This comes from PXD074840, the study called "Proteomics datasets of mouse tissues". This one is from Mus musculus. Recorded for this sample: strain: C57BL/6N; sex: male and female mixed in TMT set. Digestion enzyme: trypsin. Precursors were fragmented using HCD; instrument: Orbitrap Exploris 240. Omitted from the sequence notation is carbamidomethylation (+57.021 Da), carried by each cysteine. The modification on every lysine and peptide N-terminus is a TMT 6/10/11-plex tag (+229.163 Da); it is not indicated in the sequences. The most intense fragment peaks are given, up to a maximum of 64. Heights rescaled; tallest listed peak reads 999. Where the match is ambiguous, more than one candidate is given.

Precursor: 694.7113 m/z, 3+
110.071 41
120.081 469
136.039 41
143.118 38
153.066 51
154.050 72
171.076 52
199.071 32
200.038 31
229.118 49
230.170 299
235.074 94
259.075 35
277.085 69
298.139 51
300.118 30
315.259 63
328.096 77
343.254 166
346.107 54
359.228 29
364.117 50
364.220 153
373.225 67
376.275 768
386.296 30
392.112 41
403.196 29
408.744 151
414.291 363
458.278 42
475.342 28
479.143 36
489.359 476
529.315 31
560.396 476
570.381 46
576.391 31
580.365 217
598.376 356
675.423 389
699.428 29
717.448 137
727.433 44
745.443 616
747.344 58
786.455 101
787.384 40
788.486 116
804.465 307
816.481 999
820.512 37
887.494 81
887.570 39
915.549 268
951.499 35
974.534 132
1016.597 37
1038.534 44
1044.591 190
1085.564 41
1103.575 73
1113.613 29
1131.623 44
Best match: IAPSFAVESM[+15.9949]EDALK
Chance of being right: 99%
Alternative assignments: none
Modifications: oxidation on M10; Calculated mass: 2081.1120 Da; Mass error: +0.0 ppm; Share of listed intensity explained: 85%; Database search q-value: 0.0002; Taxon: Mus musculus; Observed mass: 2081.112 Da
Fragment matches:
ion	m/z
Imm-F	120.081
int. VE	229.118
cleaved tag	230.170
int. SM[+15.9949]	235.074
int. M[+15.9949]E-18	259.075
int. M[+15.9949]E	277.085
a1	315.259
b1	343.254
int. ESM[+15.9949]-18	346.107
int. ESM[+15.9949]	364.117
y1	376.275
a2	386.296
int. M[+15.9949]ED	392.112
int. APSF	403.196
b2	414.291
int. SM[+15.9949]ED	479.143
y2	489.359
y3	560.396
a4	570.381
b4-18	580.365
b4	598.376
y4	675.423
a5	717.448
b5-18	727.433
b5	745.443
y5-18	786.455
a6	788.486
y5	804.465
b6	816.481
b7	915.549
y6	951.499
y7-64	974.534
a8	1016.597
y7	1038.534
b8	1044.591
y8-64	1103.575
b9-18	1113.613
b9	1131.623